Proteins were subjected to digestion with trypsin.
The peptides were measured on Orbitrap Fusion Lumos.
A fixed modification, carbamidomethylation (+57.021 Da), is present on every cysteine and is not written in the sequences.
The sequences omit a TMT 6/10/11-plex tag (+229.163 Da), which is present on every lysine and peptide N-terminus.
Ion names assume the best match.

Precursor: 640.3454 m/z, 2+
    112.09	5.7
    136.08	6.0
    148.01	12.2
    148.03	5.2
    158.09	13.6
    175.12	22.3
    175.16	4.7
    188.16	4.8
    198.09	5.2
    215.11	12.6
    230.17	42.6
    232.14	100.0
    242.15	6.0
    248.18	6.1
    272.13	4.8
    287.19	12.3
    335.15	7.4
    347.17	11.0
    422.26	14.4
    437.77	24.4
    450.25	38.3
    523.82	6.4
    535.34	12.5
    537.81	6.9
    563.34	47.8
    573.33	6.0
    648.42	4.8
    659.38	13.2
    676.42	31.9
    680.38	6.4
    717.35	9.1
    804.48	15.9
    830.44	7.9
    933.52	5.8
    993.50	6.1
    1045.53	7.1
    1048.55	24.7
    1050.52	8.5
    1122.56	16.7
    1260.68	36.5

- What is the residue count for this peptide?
  It contains 9 residues.

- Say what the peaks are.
  R-17 immonium 112.09
Y immonium 136.08
y(1)-17 158.09
y(1) 175.12
y(2)-17 215.11
cleaved tag 230.17
y(2) 232.14
LQ internal 242.15
b(1) 287.19
y(3) 347.17
a(2) 422.26
b(2) 450.25
a(3) 535.34
b(3) 563.34
a(4) 648.42
b(4) 676.42
y(6) 717.35
b(5) 804.48
y(7) 830.44
b(6) 933.52
y(8) 993.50
b(7) 1048.55

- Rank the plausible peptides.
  {"GYILQEDGR": 0.99}

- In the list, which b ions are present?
  b1, b2, b3, b4, b5, b6 and b7.